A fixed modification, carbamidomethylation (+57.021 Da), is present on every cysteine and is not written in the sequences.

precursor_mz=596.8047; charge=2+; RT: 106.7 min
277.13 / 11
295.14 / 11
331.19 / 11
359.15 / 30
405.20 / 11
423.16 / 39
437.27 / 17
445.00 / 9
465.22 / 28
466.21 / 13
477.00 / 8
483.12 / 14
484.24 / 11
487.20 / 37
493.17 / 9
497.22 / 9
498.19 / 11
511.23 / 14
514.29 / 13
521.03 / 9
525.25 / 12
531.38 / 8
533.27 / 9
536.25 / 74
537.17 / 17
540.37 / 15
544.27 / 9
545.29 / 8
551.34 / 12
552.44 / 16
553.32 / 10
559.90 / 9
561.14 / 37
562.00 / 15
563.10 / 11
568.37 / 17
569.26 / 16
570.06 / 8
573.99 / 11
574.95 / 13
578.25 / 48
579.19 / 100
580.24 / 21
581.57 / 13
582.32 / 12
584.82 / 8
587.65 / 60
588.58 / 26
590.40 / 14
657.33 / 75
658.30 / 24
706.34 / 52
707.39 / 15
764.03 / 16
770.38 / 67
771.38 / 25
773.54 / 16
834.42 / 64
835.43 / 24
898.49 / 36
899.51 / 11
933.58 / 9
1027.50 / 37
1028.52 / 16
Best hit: AGMVQGLLQEF
Probability correct: 99%
Other candidates: nothing close
Modified residues: none
Formula: C53H85N13O16S
Calculated mass: 1191.5958 Da
Share of listed intensity explained: 53%
Backbone bonds with an ion: 8 of 10
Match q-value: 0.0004
Protein match: Bifunctional protein PutA (putA, P09546)
Residues: 145-155
Species: Escherichia coli
Peptide ends: one end was not made by the enzyme
Order not fixed by the main ion series: A1-M3
Marked peaks:
277.13 / 11 y2-18
295.14 / 11 y2
331.19 / 11 a4
359.15 / 30 b4
405.20 / 11 y3-18
423.16 / 39 y3
437.27 / 17 unassigned
445.00 / 9 unassigned
465.22 / 28 unassigned
466.21 / 13 unassigned
477.00 / 8 unassigned
483.12 / 14 unassigned
484.24 / 11 unassigned
487.20 / 37 b5
493.17 / 9 unassigned
497.22 / 9 unassigned
498.19 / 11 unassigned
511.23 / 14 unassigned
514.29 / 13 unassigned
521.03 / 9 unassigned
525.25 / 12 unassigned
531.38 / 8 unassigned
533.27 / 9 unassigned
536.25 / 74 y4
537.17 / 17 y4 iso1
540.37 / 15 unassigned
544.27 / 9 b6
545.29 / 8 unassigned
551.34 / 12 unassigned
552.44 / 16 unassigned
553.32 / 10 unassigned
559.90 / 9 unassigned
561.14 / 37 unassigned
562.00 / 15 unassigned
563.10 / 11 unassigned
568.37 / 17 unassigned
569.26 / 16 unassigned
570.06 / 8 unassigned
573.99 / 11 unassigned
574.95 / 13 unassigned
578.25 / 48 unassigned
579.19 / 100 unassigned
580.24 / 21 unassigned
581.57 / 13 unassigned
582.32 / 12 unassigned
584.82 / 8 unassigned
587.65 / 60 prec-18(2+)
588.58 / 26 unassigned
590.40 / 14 unassigned
657.33 / 75 b7
658.30 / 24 b7 iso1
706.34 / 52 y6
707.39 / 15 y6 iso1
764.03 / 16 unassigned
770.38 / 67 b8
771.38 / 25 b8 iso1
773.54 / 16 unassigned
834.42 / 64 y7
835.43 / 24 y7 iso1
898.49 / 36 b9
899.51 / 11 b9 iso1
933.58 / 9 y8
1027.50 / 37 b10
1028.52 / 16 b10 iso1

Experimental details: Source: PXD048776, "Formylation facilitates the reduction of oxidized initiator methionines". Taxonomy: Escherichia coli. Conditions of this sample: method: C18 nanoLC, Orbitrap Fusion Lumos, positive mode, DDA CID. Proteins were cut into peptides with trypsin. The peptide ions were fragmented by CID. The fragment scans are low resolution (about ±0.5 m/z).